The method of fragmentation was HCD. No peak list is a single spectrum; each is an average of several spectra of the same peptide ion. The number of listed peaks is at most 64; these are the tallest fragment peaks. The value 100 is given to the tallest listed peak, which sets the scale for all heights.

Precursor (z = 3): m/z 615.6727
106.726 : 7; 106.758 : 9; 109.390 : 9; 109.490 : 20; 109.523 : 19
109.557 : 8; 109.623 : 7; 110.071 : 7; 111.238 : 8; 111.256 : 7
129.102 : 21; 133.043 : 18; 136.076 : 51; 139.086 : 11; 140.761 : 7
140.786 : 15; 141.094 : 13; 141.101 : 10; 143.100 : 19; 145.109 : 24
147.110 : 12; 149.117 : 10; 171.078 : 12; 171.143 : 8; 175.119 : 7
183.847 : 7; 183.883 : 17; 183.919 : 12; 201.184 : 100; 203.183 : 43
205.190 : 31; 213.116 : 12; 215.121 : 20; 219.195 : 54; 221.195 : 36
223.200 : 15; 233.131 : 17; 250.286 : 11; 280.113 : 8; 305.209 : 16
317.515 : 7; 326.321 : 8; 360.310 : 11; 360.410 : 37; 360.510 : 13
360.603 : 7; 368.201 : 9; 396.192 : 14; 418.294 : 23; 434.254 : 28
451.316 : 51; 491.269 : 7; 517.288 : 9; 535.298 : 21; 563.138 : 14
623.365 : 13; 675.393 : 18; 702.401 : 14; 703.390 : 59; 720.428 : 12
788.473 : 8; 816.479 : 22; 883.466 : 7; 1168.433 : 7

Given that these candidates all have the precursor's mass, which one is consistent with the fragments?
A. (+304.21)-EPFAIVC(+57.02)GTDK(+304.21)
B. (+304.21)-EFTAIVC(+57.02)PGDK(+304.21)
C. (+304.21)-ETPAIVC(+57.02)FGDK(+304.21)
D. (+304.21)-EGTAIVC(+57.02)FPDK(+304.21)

C = (+304.21)-ETPAIVC(+57.02)FGDK(+304.21).

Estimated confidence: near certain, 99%
Ions assigned:
  451.316 y1
  623.365 y3
  434.254 b1
  535.298 b2
  703.390 b4
  816.479 b5
  517.288 b2-H2O
  675.393 a4
  788.473 a5
  133.043 immonium C(cam)
  305.209 intact tag